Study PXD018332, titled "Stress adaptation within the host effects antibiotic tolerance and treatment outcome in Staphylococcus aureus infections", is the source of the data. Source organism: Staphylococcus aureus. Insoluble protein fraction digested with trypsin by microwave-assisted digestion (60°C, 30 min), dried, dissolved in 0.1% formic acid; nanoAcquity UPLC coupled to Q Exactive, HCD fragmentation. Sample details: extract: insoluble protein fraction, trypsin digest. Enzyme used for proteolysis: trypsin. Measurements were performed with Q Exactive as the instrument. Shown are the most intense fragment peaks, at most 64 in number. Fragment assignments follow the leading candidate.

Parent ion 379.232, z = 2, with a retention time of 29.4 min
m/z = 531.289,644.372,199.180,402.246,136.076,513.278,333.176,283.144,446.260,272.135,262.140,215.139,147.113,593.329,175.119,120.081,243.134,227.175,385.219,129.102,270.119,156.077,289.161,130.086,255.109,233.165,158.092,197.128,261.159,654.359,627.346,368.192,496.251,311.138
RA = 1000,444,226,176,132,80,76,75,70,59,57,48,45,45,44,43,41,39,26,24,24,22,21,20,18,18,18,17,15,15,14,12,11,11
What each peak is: 175.119 y1; 531.289 y5; 644.372 y6; 227.175 b2; 158.092 y1-NH3; 513.278 y5-H2O; 627.346 y6-NH3; 199.180 a2
Proposed sequence: LIAVDAR [more likely than not, 75%]
Neutral mass: 756.449 Da